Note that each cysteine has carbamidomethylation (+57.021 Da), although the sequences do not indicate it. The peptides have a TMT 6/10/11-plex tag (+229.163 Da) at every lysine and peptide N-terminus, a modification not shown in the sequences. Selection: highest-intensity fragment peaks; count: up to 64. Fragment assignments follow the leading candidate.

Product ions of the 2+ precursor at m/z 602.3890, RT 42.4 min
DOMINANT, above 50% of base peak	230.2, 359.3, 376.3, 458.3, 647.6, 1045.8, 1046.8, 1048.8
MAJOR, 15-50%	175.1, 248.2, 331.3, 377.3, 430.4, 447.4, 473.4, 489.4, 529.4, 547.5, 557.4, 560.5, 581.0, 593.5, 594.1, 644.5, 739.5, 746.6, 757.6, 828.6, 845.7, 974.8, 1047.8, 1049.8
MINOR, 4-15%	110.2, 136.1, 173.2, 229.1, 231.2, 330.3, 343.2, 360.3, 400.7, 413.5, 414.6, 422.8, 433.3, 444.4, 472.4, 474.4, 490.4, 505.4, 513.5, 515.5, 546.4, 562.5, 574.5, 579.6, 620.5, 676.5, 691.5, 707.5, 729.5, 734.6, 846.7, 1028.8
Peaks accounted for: 331.3 a1, 359.3 b1, 360.3 b1 M+1, 376.3 y1, 377.3 y1 M+1, 430.4 a2 or y2-NH3, 447.4 y2, 458.3 b2, 529.4 a3, 557.4 b3, 560.5 y3, 593.5 precursor-H2O^2, 644.5 b4, 647.6 y4, 739.5 b5-H2O, 746.6 y5, 757.6 b5, 828.6 b6, 845.7 y6, 846.7 y6 M+1
Best hit: EVVSLAK
Conf.: 99%
Modified residues: only the fixed ones | Elemental formula: C49[13C]8H100N10[15N]2O15 | Precursor mass error: -0.5 ppm | Share of listed intensity explained: 44% | Backbone bonds with an ion: 6 of 6 | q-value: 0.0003 | Protein: Transcription elongation factor A protein 3 (TCEA3, O75764) | Protein positions: 63-69 | Protein's organism: Homo sapiens | Neutral mass: 1202.763 Da

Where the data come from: organism=Homo sapiens. Digest: trypsin. MS/MS on Orbitrap Fusion, fragmentation by HCD. Fragments were measured at unit resolution, so match them within 0.5 m/z.